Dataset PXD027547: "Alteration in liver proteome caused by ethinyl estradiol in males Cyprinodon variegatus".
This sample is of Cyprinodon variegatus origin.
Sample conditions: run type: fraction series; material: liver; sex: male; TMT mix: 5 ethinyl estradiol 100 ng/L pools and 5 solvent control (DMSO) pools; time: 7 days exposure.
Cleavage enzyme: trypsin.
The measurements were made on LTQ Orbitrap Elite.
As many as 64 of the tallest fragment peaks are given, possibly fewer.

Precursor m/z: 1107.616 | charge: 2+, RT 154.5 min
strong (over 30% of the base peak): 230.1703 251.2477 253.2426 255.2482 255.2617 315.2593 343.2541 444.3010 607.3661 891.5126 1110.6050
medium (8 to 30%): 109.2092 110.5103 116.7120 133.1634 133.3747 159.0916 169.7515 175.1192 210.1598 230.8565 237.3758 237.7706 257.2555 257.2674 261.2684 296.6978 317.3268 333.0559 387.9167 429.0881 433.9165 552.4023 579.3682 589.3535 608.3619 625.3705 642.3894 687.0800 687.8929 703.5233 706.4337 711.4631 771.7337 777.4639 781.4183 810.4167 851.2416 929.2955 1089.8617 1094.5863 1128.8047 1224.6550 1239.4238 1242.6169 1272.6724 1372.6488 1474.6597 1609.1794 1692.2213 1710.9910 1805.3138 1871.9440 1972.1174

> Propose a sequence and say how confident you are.
[TMT6plex]-ITYVANVNPGGWAPASVLR 99%

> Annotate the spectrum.
230.1703 (intact tag), 1110.6050 (y11), 607.3661 (b3), 343.2541 (b1), 444.3010 (b2), 315.2593 (a1), 891.5126 (b6), 175.1192 (y1), 777.4639 (b5), 706.4337 (b4), 1224.6550 (y12), 159.0916 (Imm-W), 642.3894 (y6), 579.3682 (a3), 589.3535 (b3-H2O), 625.3705 (y6-NH3)

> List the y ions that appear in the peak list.
y1, y6, y11 and y12.

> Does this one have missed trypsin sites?
No site was missed.

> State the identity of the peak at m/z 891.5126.
The ion b6 accounts for m/z 891.5126: the first 6 residues (ITYVAN), charge 1+.

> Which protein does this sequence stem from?
Ceramide transfer protein (A0A3Q2CYG7), residues 577 to 595 (shared; other genes: 4).